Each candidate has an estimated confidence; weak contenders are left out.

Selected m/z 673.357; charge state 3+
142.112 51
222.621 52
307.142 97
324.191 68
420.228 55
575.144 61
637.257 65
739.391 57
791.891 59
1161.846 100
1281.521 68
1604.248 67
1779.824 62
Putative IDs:
  [-17.0265]-QLVLVGDHC[+57.0215]QLGPVVIC[+57.0215]K (about even)
Peak labels:
y2 +C[+57.0215]K	307.14
y3 +I	420.23
b3 +[-17.0265]-QLV	324.19

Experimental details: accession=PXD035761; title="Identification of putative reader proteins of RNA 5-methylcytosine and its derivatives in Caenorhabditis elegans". Sample origin: Caenorhabditis elegans. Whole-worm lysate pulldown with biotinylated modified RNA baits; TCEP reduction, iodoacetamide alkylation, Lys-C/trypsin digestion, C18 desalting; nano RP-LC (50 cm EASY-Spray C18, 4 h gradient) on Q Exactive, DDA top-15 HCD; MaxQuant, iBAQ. Experimental condition: material: whole worm lysate, RNA bait pulldown; time: gravid adult; medium: NGM plates with E. coli HB101. Protease: trypsin. MS/MS acquired on Q Exactive. The peak lists were processed by MaxQuant, which moves fragments of known charge to their 1+ m/z.